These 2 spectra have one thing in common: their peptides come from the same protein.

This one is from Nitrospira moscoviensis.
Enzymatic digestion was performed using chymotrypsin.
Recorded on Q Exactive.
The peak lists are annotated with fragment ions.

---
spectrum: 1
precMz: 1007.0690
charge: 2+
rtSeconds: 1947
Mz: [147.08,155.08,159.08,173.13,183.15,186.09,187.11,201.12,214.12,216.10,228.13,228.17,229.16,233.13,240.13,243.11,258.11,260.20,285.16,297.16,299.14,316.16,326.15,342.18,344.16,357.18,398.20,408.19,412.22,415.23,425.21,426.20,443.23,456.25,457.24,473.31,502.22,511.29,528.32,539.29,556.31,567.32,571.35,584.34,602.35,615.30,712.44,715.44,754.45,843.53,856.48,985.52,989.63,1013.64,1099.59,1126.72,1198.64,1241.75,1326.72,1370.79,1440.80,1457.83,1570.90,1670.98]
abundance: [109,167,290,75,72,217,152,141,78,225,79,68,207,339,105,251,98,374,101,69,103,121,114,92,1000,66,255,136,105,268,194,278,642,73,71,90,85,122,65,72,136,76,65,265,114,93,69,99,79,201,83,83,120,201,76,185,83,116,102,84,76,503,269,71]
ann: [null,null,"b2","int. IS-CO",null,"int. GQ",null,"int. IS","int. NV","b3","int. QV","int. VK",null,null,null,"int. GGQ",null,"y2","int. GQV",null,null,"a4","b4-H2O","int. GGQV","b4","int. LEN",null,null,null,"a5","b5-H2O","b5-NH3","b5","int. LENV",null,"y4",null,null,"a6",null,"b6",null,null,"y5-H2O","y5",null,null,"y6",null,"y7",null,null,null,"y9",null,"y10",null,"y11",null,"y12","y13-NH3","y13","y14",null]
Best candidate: TGGQVISEDLGIKLENVKL
Estimated probability: 0.99

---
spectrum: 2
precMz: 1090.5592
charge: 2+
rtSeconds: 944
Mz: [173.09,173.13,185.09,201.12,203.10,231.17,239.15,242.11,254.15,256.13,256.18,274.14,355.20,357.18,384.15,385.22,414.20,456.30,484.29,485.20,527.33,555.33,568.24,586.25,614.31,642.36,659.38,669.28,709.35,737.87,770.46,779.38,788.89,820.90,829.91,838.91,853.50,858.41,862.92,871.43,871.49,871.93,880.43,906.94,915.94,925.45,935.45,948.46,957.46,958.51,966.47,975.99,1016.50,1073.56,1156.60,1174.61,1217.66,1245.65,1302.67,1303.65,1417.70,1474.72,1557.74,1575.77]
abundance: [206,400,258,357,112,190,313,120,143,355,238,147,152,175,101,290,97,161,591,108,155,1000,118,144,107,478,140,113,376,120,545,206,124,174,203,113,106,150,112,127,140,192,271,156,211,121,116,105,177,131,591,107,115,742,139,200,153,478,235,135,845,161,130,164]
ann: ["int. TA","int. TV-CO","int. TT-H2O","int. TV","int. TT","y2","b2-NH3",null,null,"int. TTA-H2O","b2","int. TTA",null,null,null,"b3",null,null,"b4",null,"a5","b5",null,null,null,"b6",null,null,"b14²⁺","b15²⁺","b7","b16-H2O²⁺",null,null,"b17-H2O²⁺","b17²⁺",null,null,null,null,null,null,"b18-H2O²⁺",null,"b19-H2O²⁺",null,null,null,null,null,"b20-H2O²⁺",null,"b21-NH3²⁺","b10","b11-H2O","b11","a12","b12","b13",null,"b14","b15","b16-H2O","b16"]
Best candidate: VREVASKTSDTAGDGTTTATVL
Estimated probability: 0.99

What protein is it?
Chaperonin GroEL (groEL, A0A0K2G9S5).

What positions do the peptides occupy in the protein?
VREVASKTSDTAGDGTTTATVL (73-94), TGGQVISEDLGIKLENVKL (295-313).

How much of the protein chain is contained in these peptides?
Covered residues: 41/545 (8%).